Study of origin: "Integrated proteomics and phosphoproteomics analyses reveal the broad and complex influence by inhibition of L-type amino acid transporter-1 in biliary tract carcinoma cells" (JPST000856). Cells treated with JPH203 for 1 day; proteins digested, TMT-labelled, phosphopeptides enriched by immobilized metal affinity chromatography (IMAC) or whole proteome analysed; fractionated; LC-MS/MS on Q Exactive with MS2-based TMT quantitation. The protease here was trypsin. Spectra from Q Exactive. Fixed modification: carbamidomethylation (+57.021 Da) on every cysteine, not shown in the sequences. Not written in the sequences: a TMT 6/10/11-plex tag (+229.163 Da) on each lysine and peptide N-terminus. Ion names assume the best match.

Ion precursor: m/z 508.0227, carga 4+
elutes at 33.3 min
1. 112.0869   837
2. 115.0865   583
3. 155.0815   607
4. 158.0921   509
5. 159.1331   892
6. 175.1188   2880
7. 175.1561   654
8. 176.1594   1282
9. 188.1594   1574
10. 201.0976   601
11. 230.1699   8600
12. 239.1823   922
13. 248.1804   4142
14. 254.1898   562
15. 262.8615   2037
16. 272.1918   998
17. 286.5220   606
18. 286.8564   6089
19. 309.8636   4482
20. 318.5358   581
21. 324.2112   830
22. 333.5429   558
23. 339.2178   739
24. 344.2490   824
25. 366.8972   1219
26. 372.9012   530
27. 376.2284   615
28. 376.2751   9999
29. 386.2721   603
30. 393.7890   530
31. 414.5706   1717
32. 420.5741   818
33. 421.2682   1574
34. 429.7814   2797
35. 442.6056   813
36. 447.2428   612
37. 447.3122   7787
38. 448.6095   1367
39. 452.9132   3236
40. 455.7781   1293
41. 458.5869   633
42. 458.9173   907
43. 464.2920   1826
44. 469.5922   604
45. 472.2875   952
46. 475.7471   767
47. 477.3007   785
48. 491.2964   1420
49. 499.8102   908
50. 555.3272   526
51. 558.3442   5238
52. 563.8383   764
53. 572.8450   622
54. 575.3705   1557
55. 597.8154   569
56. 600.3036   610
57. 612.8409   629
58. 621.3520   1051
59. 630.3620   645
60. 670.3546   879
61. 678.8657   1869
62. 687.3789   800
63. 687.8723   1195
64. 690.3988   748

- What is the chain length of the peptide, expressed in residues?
  The peptide is 11 residues long.

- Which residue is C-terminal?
  Residue: lysine (K).

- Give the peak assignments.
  {"376.2751": "y1", "447.3122": "y2", "575.3705": "y3", "690.3988": "y4", "386.2721": "b1", "429.7814": "b3 2+", "286.8564": "b3 3+", "558.3442": "y3-NH3", "421.2682": "b3-NH3 2+", "464.2920": "b4-H3PO4 2+", "499.8102": "b5-H3PO4 2+", "563.8383": "b6-H3PO4 2+", "621.3520": "b7-H3PO4 2+", "678.8657": "b8-H3PO4 2+", "112.0869": "imm(R-NH3)", "230.1699": "cleaved tag"}

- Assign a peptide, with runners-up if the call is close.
  * RKDS[+79.9663]AQDDQAK (prob. 99%)

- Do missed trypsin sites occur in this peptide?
  n = 2; after R1 and K2.

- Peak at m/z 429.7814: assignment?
  mz=429.7814; ion=b3 2+; description=the first 3 residues (RKD), charge 2+